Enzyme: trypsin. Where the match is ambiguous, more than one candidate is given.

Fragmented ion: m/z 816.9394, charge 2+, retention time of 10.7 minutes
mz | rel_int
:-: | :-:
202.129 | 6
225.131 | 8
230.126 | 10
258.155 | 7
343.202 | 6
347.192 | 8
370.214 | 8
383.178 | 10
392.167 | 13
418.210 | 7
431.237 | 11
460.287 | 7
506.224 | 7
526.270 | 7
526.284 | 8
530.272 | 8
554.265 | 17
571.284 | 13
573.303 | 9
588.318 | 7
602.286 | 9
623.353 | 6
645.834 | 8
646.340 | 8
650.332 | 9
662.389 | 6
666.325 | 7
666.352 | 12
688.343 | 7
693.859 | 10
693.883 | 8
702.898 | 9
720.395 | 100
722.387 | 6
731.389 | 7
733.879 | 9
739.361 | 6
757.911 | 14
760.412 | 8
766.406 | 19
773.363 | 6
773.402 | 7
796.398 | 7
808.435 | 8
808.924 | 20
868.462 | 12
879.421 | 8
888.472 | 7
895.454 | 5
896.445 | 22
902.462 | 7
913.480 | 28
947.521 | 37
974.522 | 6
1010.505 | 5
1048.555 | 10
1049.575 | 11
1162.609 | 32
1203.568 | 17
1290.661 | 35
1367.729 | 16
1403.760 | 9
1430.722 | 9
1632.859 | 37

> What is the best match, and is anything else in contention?
TQIQNTNIPYLAEK - 99%

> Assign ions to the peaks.
343.20 = b3, 347.19 = y3, 573.30 = y10-17(2+), 645.83 = y11(2+), 646.34 = y11(2+) iso1, 693.86 = y12-17(2+), 720.40 = y6, 757.91 = y13-17(2+), 766.41 = y13(2+), 808.44 = parent-17(2+), 895.45 = b8-18, 896.45 = b8-17, 913.48 = b8, 947.52 = y8, 1048.56 = y9, 1162.61 = y10, 1290.66 = y11, 1403.76 = y12, 1632.86 = parent

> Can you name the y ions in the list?
y3, y6, y8, y9, y10, y11, y12 and y13.

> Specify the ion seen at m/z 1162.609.
m/z 1162.609 is identified as y10, representing the last 10 residues (NTNIPYLAEK), charge 1+.

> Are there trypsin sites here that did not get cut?
No.

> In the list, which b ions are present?
b3 and b8.